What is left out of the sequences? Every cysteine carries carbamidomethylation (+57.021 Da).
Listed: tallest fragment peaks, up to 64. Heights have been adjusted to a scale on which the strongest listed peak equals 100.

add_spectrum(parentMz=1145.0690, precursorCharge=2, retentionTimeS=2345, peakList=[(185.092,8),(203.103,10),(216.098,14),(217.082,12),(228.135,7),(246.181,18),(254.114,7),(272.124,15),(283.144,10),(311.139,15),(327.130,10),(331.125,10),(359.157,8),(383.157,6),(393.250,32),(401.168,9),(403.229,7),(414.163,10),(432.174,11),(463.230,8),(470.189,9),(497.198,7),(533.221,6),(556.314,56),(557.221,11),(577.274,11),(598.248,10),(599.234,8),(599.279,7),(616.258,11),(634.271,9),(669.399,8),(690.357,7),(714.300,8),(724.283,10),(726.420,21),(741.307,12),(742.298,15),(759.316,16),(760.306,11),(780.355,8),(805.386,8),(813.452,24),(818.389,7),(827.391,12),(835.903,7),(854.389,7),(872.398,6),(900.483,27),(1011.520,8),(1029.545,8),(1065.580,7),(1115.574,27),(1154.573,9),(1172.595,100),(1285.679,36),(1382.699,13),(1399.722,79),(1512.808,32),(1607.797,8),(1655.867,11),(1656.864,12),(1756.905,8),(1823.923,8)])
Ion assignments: 246.18 [y2], 393.25 [y3], 556.31 [y4], 669.40 [y5], 726.42 [y6], 813.45 [y7], 900.48 [y8], 1115.57 [y10], 1172.60 [y11], 1285.68 [y12], 1399.72 [y13], 1512.81 [y14], 1655.87 [y15], 1756.91 [y16], 203.10 [b2], 533.22 [b5], 634.27 [b6], 1011.52 [y9-NH3], 1382.70 [y13-NH3], 185.09 [b2-H2O], 272.12 [b3-H2O], 401.17 [b4-H2O], 616.26 [b6-H2O], 759.32 [b7-H2O], 760.31 [b7-NH3], 872.40 [b8-H2O], 216.10 [NT internal], 217.08 [SE internal], 228.14 [IN internal], 283.14 [YF-CO internal], 311.14 [YF internal], 331.13 [SEN internal], 359.16 [NTE(+14.02) internal], 432.17 [TSEN internal], 1656.86 [y15 iso1]
Peptide call: TTSENTE(+14.02)INLGSQSSGIYFVK (very likely, 90%)
Mods: methylation on E7; Chemical formula: C99H157N25O37; Precursor error: +2.7 ppm; Intensity explained: 73%; Cleavages seen: 15 of 20; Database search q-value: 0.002; Order taken from the database: S3-N5, S12-Q13, V20-K21

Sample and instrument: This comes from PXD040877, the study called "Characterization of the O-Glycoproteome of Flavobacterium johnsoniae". Organism(s): Flavobacterium johnsoniae UW101. The proteins underwent trypsin digestion. Instrument of acquisition: Orbitrap Fusion Lumos.